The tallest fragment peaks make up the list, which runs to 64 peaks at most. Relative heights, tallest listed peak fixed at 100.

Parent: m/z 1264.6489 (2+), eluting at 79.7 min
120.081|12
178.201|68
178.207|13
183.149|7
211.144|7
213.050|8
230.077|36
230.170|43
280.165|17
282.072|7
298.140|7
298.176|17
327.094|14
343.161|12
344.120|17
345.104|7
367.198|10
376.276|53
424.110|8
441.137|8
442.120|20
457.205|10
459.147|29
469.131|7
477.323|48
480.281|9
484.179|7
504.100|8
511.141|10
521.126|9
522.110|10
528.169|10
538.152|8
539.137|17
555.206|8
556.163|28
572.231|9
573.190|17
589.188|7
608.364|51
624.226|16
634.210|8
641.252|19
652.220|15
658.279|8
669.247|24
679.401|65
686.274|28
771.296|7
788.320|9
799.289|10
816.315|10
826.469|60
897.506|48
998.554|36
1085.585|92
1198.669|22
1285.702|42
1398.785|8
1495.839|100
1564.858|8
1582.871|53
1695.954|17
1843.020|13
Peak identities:
376.276 y(1) +K(+229.16)
477.323 y(2) +T
608.364 y(3) +M
679.401 y(4) +A
826.469 y(5) +F
897.506 y(6) +A
998.554 y(7) +T
1085.585 y(8) +S
1198.669 y(9) +I
1285.702 y(10) +S
1398.785 y(11) +L
1495.839 y(12) +P
1582.871 y(13) +S
1695.954 y(14) +L
1843.020 y(15) +F
230.077 b(2) +ND
344.120 b(3) +N
459.147 b(4) +D
573.190 b(5) +N
686.274 b(6) +I
1564.858 y(13)-H2O
213.050 b(2)-NH3
327.094 b(3)-NH3
441.137 b(4)-H2O
442.120 b(4)-NH3
556.163 b(5)-NH3
669.247 b(6)-NH3
816.315 b(7)-NH3
658.279 a(6)
183.149 int. PL-CO
211.144 int. PL
280.165 int. LSP-H2O
298.176 int. LSP
343.161 int. DNI
345.104 int. DND
457.205 int. NDNI
120.081 imm F
230.170 cleaved tag
First choice: NDNDNIFLSPLSISTAFAMTK(+229.16) - 99%
Chemical formula: C109[13C]4H179N26[15N]O36S | Precursor mass error: +0.0 ppm | Bond coverage: 19 of 20 | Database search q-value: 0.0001 | Protein: Antithrombin-III (Serpinc1, P32261) | Observed mass: 2527.283 Da | Stretches of unproven order: N1-D2

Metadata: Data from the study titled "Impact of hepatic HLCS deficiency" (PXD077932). The sample was prepared from Mus musculus. The sample: run type: fraction series; material: liver; genotype: Hlcs floxed; time: 24 h fasted; tmt mix: eGFP-injected control and iCre-injected Hlcs liver knockout; fraction: 11. The digest was prepared with trypsin. MS instrument: Orbitrap Fusion Lumos | fragmentation: HCD.